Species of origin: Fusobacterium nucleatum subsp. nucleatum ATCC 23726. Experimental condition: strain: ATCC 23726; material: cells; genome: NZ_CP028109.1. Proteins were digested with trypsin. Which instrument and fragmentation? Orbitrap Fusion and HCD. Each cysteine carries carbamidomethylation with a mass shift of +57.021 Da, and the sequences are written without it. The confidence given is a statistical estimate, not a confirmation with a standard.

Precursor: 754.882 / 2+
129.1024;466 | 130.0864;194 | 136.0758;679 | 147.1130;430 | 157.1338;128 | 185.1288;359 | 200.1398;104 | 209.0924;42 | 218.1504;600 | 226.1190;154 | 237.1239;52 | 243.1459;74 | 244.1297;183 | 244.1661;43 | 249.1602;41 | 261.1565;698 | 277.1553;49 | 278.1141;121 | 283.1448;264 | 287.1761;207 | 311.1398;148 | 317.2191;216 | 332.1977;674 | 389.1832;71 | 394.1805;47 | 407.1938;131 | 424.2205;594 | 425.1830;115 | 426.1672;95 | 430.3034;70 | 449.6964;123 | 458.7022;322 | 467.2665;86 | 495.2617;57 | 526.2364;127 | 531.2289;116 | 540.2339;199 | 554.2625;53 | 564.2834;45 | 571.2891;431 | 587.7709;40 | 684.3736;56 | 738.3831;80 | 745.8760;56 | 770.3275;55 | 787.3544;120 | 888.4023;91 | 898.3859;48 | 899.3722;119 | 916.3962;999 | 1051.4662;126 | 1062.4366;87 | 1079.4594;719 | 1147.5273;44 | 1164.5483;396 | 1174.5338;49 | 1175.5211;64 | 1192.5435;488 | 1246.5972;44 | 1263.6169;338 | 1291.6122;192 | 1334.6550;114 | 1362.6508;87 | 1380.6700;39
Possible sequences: {"QMRENGAEYLVAK": "firm, 99%"}
Chemical formula: C64H105N19O21S
Calculated monoisotopic mass: 1507.7453 Da
Explained intensity: 60%
Bond coverage: 6 of 12
Protein's organism: Fusobacterium nucleatum
Interpreted peaks: 129.1024 is y1-H2O, 130.0864 is y1-NH3, 136.0758 is Y immonium, 147.1130 is y1, 200.1398 is y2-H2O, 218.1504 is y2, 249.1602 is int(YL-CO), 277.1553 is int(YL), 317.2191 is y3, 394.1805 is b7^2, 430.3034 is y4, 449.6964 is b8-H2O^2, 458.7022 is b8^2, 531.2289 is b9-H2O^2, 540.2339 is b9^2, 587.7709 is b10-H2O^2, 745.8760 is precursor-H2O^2, 770.3275 is b7-NH3, 787.3544 is b7, 888.4023 is a8, 898.3859 is b8-H2O, 899.3722 is b8-NH3, 916.3962 is b8, 1051.4662 is a9, 1062.4366 is b9-NH3, 1079.4594 is b9, 1164.5483 is a10, 1174.5338 is b10-H2O, 1175.5211 is b10-NH3, 1192.5435 is b10, 1263.6169 is a11, 1291.6122 is b11, 1334.6550 is a12, 1362.6508 is b12